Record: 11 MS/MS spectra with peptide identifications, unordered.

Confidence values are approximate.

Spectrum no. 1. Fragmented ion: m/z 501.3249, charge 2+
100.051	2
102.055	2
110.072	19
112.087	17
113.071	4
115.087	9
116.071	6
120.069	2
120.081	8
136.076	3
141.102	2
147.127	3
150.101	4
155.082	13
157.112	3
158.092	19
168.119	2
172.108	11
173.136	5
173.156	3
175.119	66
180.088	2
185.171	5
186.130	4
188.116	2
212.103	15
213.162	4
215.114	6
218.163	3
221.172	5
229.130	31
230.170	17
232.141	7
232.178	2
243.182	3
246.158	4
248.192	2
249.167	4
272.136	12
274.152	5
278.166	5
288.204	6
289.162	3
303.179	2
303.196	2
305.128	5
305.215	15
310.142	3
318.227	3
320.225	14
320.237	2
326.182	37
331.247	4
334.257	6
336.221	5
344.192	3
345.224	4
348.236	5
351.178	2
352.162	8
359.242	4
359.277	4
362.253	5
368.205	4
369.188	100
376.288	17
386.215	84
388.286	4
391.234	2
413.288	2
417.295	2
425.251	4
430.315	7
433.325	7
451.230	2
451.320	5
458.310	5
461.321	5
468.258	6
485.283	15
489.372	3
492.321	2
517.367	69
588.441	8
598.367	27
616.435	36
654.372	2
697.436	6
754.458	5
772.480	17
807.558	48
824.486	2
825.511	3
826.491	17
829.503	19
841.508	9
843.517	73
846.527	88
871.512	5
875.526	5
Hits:
- [TMTpro]-VLVPGGR | firm
Labelled peaks:
- imm R-NH3, 112.087
- PG internal, 155.082
- y1-NH3, 158.092
- y1, 175.119
- PGG internal, 212.103
- LV internal, 213.162
- y2-NH3, 215.114
- y2, 232.141
- y3-NH3, 272.136
- y3, 289.162
- intact tag, 305.215
- y4-H2O, 368.205
- y4-NH3, 369.188
- a1, 376.288
- y4, 386.215
- y5-NH3, 468.258
- y5, 485.283
- a2, 489.372
- precursor-H2O(2+), 492.321
- b2, 517.367
- a3, 588.441
- y6, 598.367
- b3, 616.435

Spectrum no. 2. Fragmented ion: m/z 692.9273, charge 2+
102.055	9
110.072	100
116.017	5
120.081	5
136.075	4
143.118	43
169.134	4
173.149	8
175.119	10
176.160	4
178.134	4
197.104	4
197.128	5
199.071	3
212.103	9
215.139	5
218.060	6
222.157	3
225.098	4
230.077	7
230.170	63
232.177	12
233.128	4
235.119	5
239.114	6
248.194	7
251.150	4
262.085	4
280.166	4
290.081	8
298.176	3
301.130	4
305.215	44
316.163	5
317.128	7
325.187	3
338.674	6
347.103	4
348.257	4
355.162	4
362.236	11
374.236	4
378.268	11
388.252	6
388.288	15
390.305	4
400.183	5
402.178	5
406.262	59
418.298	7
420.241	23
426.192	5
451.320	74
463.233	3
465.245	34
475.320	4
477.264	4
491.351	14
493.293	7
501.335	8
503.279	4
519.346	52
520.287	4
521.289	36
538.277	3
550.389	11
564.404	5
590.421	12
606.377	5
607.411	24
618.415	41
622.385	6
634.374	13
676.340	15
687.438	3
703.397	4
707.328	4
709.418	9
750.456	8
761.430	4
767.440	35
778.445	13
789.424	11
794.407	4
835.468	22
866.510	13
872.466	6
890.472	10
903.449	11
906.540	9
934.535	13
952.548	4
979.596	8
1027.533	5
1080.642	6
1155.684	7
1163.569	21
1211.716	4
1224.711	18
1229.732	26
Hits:
- [TMTpro]-TLVC[Carbamidomethyl]GVK[TMTpro] | firm
Labelled peaks:
- intact tag, 305.215
- VC[Carbamidomethyl]G internal, 317.128
- a1, 378.268
- b1, 406.262
- y1, 451.320
- a2, 491.351
- b2-H2O, 501.335
- b2, 519.346
- y2, 550.389
- a3, 590.421
- y3, 607.411
- b3, 618.415
- y4, 767.440
- b4, 778.445
- b5, 835.468
- y5, 866.510
- a6, 906.540
- b6, 934.535
- y6, 979.596

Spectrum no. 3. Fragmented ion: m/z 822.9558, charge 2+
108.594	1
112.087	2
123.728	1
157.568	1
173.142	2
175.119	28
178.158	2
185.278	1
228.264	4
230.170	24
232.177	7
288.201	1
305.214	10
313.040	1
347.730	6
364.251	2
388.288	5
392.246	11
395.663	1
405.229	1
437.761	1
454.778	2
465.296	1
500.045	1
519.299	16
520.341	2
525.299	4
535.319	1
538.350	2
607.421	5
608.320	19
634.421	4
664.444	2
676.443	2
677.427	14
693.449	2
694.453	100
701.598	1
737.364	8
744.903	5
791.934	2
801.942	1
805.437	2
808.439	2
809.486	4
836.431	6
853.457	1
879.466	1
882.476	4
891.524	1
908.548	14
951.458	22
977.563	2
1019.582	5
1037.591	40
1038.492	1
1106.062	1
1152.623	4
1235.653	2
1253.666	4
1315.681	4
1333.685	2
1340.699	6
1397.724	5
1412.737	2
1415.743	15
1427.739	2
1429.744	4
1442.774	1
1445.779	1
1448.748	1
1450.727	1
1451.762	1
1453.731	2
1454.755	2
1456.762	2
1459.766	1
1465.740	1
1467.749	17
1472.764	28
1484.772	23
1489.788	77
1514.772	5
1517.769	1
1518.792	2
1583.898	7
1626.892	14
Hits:
- [TMTpro]-STDEVDSK[TMTpro]R | firm
Labelled peaks:
- imm R-NH3, 112.087
- y1, 175.119
- intact tag, 305.214
- a1, 364.251
- b1, 392.246
- y5(2+), 454.778
- a2, 465.296
- y6(2+), 519.299
- SK[TMTpro] internal, 520.341
- y2, 607.421
- b3, 608.320
- y3-H2O, 676.443
- y3-NH3, 677.427
- y3, 694.453
- b4, 737.364
- a5, 808.439
- y4, 809.486
- b5, 836.431
- y5-NH3, 891.524
- y5, 908.548
- b6, 951.458
- y6-H2O, 1019.582
- y6, 1037.591
- b7, 1038.492
- y7, 1152.623
- y8-H2O, 1235.653
- y8, 1253.666

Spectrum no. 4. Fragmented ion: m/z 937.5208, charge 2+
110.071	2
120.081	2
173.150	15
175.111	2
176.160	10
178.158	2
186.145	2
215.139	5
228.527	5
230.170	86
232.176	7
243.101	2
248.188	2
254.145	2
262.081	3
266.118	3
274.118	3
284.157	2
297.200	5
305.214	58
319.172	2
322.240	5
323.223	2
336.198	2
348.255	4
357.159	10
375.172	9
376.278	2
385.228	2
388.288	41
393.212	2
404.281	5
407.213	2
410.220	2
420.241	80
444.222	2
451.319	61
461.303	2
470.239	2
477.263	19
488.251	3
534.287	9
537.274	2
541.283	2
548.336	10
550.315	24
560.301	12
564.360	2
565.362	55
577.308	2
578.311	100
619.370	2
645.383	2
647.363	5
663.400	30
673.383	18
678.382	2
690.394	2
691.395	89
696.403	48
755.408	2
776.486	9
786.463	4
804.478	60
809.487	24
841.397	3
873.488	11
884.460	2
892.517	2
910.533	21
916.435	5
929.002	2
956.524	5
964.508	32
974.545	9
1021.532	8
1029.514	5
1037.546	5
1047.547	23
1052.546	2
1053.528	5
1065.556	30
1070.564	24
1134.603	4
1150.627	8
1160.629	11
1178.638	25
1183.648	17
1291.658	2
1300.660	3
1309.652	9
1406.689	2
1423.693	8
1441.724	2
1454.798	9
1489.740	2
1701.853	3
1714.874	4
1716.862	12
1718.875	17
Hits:
- [TMTpro]-DGTILC[Carbamidomethyl]TLMNK[TMTpro] | firm
Labelled peaks:
- TI internal, 215.139
- intact tag, 305.214
- LC[Carbamidomethyl]T-H2O internal, 357.159
- LC[Carbamidomethyl]T internal, 375.172
- b1, 420.241
- y1, 451.319
- b2, 477.263
- TILC[Carbamidomethyl] internal, 488.251
- y2-NH3, 548.336
- a3, 550.315
- b3-H2O, 560.301
- y2, 565.362
- b3, 578.311
- a4, 663.400
- b4-H2O, 673.383
- y9-H2O(2+), 690.394
- b4, 691.395
- y3, 696.403
- a5, 776.486
- b5-H2O, 786.463
- b5, 804.478
- y4, 809.487
- y5-H2O, 892.517
- y5, 910.533
- precursor-NH3(2+), 929.002
- b6, 964.508
- b7-H2O, 1047.547
- y6-H2O, 1052.546
- b7, 1065.556
- y6, 1070.564
- b8-H2O, 1160.629
- b8, 1178.638
- y7, 1183.648
- b10-NH3, 1406.689
- y10, 1454.798

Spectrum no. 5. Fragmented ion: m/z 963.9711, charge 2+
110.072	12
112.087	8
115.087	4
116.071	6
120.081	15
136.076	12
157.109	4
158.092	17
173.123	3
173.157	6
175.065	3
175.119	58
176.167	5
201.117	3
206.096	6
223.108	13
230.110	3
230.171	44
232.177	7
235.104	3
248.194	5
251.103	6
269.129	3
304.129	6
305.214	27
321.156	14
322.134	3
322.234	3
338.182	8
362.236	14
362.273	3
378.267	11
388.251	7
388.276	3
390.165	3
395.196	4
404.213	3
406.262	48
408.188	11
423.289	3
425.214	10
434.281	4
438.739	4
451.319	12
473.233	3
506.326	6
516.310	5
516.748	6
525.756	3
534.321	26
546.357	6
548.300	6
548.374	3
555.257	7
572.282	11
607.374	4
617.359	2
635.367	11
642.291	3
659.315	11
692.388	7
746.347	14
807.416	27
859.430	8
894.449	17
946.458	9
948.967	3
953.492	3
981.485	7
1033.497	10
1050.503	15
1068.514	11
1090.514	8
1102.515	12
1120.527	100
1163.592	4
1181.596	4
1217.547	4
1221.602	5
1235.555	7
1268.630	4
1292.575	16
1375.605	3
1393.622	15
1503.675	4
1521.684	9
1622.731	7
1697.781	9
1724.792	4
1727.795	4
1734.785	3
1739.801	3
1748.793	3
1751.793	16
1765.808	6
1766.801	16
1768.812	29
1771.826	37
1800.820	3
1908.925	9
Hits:
- [TMTpro]-TQTGDSSSISSFSYR | firm
Labelled peaks:
- imm R-NH3, 112.087
- imm F, 120.081
- imm Y, 136.076
- y1-H2O, 157.109
- y1-NH3, 158.092
- y1, 175.119
- SY-CO internal, 223.108
- SY internal, 251.103
- intact tag, 305.214
- y2-NH3, 321.156
- y2, 338.182
- a1, 378.267
- b1, 406.262
- y3-NH3, 408.188
- y3, 425.214
- a2, 506.326
- b2-H2O, 516.310
- b2, 534.321
- y4-NH3, 555.257
- y4, 572.282
- a3, 607.374
- b3-H2O, 617.359
- b3, 635.367
- y5-NH3, 642.291
- y5, 659.315
- b4, 692.388
- y6, 746.347
- b5, 807.416
- y7, 859.430
- b6, 894.449
- y8, 946.458
- a7, 953.492
- b7, 981.485
- y9, 1033.497
- b8-H2O, 1050.503
- b8, 1068.514
- y10-H2O, 1102.515
- y10, 1120.527
- b9-H2O, 1163.592
- b9, 1181.596
- y11-H2O, 1217.547
- y11, 1235.555
- b10, 1268.630
- y12, 1292.575
- y13-H2O, 1375.605
- y13, 1393.622
- y14-H2O, 1503.675
- y14, 1521.684

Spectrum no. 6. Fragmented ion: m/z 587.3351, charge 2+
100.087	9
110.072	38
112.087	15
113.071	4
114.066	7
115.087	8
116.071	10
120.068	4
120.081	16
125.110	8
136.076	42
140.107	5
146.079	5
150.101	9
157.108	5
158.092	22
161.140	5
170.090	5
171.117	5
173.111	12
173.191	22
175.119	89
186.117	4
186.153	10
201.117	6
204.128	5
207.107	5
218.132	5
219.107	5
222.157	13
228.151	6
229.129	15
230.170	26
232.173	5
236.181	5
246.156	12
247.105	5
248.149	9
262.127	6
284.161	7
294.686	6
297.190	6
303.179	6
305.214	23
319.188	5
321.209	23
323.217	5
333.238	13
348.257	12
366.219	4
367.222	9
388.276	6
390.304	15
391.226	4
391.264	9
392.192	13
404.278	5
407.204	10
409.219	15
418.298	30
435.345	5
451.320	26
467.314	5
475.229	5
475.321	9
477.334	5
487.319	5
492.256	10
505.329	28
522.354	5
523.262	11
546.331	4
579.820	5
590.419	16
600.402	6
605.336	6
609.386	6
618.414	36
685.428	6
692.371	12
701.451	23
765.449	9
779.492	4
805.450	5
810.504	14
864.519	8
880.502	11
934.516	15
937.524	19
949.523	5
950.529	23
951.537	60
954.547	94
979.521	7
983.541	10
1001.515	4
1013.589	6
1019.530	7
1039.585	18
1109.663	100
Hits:
- [TMTpro]-LSLM[Oxidation]YAR | firm
Labelled peaks:
- imm R-NH3, 112.087
- imm Y, 136.076
- y1-H2O, 157.108
- y1-NH3, 158.092
- y1, 175.119
- y2-NH3, 229.129
- y2, 246.156
- intact tag, 305.214
- a1, 390.304
- y3-NH3, 392.192
- y3, 409.219
- b1, 418.298
- a2, 477.334
- b2-H2O, 487.319
- y4-CH4SO, 492.256
- b2, 505.329
- a3, 590.419
- b3-H2O, 600.402
- y5-CH4SO, 605.336
- b3, 618.414
- y6-CH4SO, 692.371
- b4-CH4SO, 701.451
- b4, 765.449
- b5-CH4SO, 864.519

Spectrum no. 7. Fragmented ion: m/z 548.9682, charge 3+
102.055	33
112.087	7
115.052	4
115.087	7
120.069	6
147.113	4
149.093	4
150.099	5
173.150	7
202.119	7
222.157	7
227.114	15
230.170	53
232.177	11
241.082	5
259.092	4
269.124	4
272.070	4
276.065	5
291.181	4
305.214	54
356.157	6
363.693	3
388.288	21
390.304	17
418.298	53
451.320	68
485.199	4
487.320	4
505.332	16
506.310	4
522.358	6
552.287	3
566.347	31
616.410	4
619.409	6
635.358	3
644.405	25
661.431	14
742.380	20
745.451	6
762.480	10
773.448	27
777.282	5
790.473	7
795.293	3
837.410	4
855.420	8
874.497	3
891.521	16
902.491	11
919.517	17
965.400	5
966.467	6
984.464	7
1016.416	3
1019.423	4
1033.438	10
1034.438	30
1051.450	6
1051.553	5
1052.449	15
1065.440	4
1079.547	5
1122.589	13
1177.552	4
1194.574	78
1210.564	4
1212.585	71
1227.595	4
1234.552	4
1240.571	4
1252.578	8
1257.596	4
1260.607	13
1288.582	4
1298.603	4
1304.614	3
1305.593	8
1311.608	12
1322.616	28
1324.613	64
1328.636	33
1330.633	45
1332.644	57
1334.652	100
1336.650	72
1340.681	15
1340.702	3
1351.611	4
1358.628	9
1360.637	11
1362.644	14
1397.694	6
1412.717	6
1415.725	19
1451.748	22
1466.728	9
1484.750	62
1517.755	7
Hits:
- [TMTpro]-ISREEC[Carbamidomethyl]DK[TMTpro] | firm
Labelled peaks:
- imm E, 102.055
- imm R-NH3, 112.087
- intact tag, 305.214
- y3(2+), 363.693
- a1, 390.304
- b1, 418.298
- y1, 451.320
- b2-H2O, 487.320
- b2, 505.332
- y2, 566.347
- b3-NH3, 644.405
- b3, 661.431
- a4, 762.480
- b4-NH3, 773.448
- b4, 790.473
- y4-H2O, 837.410
- y4, 855.420
- a5, 891.521
- b5-NH3, 902.491
- b5, 919.517
- y5, 984.464
- a6, 1051.553
- b6, 1079.547
- b7-NH3, 1177.552
- b7, 1194.574
- y7-NH3, 1210.564
- y7, 1227.595

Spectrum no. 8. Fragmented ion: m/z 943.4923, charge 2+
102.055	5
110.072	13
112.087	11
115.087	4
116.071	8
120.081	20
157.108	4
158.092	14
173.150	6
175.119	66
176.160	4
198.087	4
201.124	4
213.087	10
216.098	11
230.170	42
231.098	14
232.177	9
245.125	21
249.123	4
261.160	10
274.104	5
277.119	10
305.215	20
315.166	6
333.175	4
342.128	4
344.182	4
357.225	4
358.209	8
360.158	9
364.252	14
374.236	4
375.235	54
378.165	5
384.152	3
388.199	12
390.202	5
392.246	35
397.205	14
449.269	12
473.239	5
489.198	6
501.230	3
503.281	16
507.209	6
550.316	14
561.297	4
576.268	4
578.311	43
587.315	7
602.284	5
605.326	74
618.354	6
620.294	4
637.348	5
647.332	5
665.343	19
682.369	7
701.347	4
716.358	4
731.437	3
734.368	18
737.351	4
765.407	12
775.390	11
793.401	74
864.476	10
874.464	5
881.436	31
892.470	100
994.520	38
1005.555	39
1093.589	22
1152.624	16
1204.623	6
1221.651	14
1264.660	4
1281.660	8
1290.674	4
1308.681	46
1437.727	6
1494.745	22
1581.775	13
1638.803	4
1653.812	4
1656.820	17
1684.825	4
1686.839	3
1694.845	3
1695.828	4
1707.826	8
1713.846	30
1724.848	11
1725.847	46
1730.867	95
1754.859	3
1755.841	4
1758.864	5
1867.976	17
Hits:
- [TMTpro]-SGESQVLFETEISR | firm
Labelled peaks:
- imm E, 102.055
- imm R-NH3, 112.087
- imm F, 120.081
- y1-H2O, 157.108
- y1-NH3, 158.092
- y1, 175.119
- SQ-H2O internal, 198.087
- IS internal, 201.124
- ET-H2O internal, 213.087
- SQ internal, 216.098
- ET internal, 231.098
- y2-NH3, 245.125
- FE-CO internal, 249.123
- LF internal, 261.160
- GES internal, 274.104
- FE internal, 277.119
- intact tag, 305.215
- SQV internal, 315.166
- TEI internal, 344.182
- y3-H2O, 357.225
- y3-NH3, 358.209
- FET-H2O internal, 360.158
- a1, 364.252
- y3, 375.235
- FET internal, 378.165
- LFE internal, 390.202
- b1, 392.246
- b2, 449.269
- FETE internal, 507.209
- a3, 550.316
- b3, 578.311
- y5-H2O, 587.315
- y5, 605.326
- a4, 637.348
- b4-H2O, 647.332
- b4, 665.343
- y6-H2O, 716.358
- y6, 734.368
- a5, 765.407
- b5-H2O, 775.390
- b5, 793.401
- a6, 864.476
- b6-H2O, 874.464
- y7, 881.436
- b6, 892.470
- y8, 994.520
- b7, 1005.555
- y9, 1093.589
- b8, 1152.624
- y10-NH3, 1204.623
- y10, 1221.651
- b9, 1281.660
- y11-H2O, 1290.674
- y11, 1308.681
- y12, 1437.727
- y13, 1494.745
- b13-NH3, 1694.845

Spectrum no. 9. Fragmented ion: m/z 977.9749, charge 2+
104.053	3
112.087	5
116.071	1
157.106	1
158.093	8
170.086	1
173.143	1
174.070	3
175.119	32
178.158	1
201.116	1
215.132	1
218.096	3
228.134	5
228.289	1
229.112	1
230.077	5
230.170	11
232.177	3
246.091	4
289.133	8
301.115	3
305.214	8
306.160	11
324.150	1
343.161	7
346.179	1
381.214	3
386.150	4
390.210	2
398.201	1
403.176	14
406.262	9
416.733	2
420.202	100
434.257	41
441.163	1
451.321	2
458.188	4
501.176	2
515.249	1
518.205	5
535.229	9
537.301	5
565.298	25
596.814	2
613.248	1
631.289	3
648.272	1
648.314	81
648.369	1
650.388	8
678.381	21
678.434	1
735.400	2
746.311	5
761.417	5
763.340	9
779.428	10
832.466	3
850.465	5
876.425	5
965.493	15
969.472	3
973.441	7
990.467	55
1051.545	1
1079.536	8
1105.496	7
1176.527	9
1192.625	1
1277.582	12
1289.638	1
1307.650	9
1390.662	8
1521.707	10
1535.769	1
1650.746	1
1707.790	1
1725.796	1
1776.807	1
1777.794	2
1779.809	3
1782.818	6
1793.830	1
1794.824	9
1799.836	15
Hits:
- [TMTpro]-EMLTADNLDIDNMR | good
Labelled peaks:
- imm M, 104.053
- imm R-NH3, 112.087
- y1-NH3, 158.093
- y1, 175.119
- NM-CO internal, 218.096
- NL internal, 228.134
- DN internal, 230.077
- NM internal, 246.091
- y2-NH3, 289.133
- ADN internal, 301.115
- intact tag, 305.214
- y2, 306.160
- DNL internal, 343.161
- MLT internal, 346.179
- y3-NH3, 403.176
- a1, 406.262
- y3, 420.202
- b1, 434.257
- DNLD internal, 458.188
- y4-NH3, 518.205
- y4, 535.229
- a2, 537.301
- b2, 565.298
- y5-NH3, 631.289
- y5, 648.314
- a3, 650.388
- b3, 678.381
- y6-NH3, 746.311
- b4-H2O, 761.417
- y6, 763.340
- b4, 779.428
- b5, 850.465
- y7, 876.425
- b6, 965.493
- precursor-NH3(2+), 969.472
- y8-NH3, 973.441
- y8, 990.467
- a7, 1051.545
- b7, 1079.536
- y9, 1105.496
- y10, 1176.527
- b8, 1192.625
- y11, 1277.582
- b9-H2O, 1289.638
- b9, 1307.650
- y12, 1390.662
- y13, 1521.707
- b11, 1535.769

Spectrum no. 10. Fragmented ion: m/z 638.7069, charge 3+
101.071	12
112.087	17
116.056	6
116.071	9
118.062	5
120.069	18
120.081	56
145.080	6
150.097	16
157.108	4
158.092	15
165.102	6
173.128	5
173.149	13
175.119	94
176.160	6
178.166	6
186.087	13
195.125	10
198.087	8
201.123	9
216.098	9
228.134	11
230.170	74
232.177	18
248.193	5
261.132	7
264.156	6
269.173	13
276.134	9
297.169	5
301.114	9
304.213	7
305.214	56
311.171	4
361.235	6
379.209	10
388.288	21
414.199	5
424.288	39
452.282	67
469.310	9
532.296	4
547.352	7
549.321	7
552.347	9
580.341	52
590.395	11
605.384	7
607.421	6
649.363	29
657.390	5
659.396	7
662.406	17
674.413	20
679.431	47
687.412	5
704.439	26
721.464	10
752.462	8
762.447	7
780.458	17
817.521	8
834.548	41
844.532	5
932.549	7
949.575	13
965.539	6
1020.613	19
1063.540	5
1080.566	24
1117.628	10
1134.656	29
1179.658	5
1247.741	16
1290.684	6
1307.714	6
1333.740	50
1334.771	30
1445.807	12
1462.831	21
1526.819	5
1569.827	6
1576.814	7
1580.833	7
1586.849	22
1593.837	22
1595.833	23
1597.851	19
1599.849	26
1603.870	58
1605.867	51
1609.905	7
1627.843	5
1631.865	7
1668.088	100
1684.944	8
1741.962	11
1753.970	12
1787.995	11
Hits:
- [TMTpro]-FQSLNADINK[TMTpro]R | firm
Labelled peaks:
- imm Q, 101.071
- imm R-NH3, 112.087
- imm F, 120.081
- y1-H2O, 157.108
- y1-NH3, 158.092
- SL-CO internal, 173.128
- y1, 175.119
- NA internal, 186.087
- QS-H2O internal, 198.087
- SL internal, 201.123
- QS internal, 216.098
- LN internal, 228.134
- NAD internal, 301.114
- y2(2+), 304.213
- intact tag, 305.214
- y3(2+), 361.235
- LNAD internal, 414.199
- a1, 424.288
- b1, 452.282
- NK[TMTpro] internal, 547.352
- a2, 552.347
- b2, 580.341
- y2-NH3, 590.395
- y2, 607.421
- b3-H2O, 649.363
- y3-NH3, 704.439
- y3, 721.464
- a4, 752.462
- b4-H2O, 762.447
- b4, 780.458
- y4-NH3, 817.521
- y4, 834.548
- y5-NH3, 932.549
- y5, 949.575
- b6, 965.539
- y6, 1020.613
- b7-NH3, 1063.540
- b7, 1080.566
- y7-NH3, 1117.628
- y7, 1134.656
- y8, 1247.741
- y9, 1334.771
- y10-NH3, 1445.807
- y10, 1462.831

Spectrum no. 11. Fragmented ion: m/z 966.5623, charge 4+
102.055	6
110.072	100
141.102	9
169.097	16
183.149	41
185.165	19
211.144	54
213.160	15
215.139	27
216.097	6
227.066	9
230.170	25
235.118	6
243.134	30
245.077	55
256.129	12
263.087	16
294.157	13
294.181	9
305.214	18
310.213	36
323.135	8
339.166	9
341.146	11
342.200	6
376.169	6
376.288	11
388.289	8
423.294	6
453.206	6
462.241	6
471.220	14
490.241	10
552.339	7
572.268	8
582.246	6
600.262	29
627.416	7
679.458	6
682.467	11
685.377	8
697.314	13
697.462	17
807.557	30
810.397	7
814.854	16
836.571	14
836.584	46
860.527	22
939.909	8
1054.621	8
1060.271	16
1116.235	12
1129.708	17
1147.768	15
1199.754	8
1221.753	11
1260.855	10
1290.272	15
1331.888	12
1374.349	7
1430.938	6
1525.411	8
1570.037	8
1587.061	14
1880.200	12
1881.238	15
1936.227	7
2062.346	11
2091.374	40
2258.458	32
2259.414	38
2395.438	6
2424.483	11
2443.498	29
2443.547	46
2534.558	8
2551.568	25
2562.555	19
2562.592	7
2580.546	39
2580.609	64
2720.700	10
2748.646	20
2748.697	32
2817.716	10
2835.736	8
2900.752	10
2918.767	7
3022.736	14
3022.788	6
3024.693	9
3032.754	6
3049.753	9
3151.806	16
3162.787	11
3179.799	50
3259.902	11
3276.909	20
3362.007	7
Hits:
- [TMTpro]-VK[TMTpro]PTLIAVRPPVPLPAPSHPASTNEPIVLED | firm
Labelled peaks:
- imm E, 102.055
- imm H, 110.072
- y2-H2O, 245.077
- APS internal, 256.129
- y2, 263.087
- PPV internal, 294.181
- intact tag, 305.214
- VPL internal, 310.213
- NEP-H2O internal, 323.135
- NEP internal, 341.146
- VLE internal, 342.200
- y3, 376.169
- a1, 376.288
- PIVL internal, 423.294
- PASTN internal, 471.220
- PAPSH internal, 490.241
- PIVLE internal, 552.339
- PASTNE internal, 600.262
- b12(3+), 627.416
- y6, 685.377
- b14(3+), 697.462
- b18(3+), 814.854
- b2, 836.584
- b5, 1147.768
- b6, 1260.855
- b7, 1331.888
- b21(2+), 1374.349
- b24(2+), 1525.411
- b9-NH3, 1570.037
- b9, 1587.061
- b16, 2258.458
- b19-NH3, 2562.592
- b22-NH3, 2817.716
- b23-NH3, 2918.767

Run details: Sample origin: Homo sapiens. Secretome or cell samples prepared by SP3 with trypsin/LysC digestion, TMT or TMTpro labelling, and high-pH reversed-phase fractionation. Nano-LC C18 (50 cm) separation, data-dependent HCD on Q Exactive or Orbitrap Fusion Lumos. Digested with trypsin.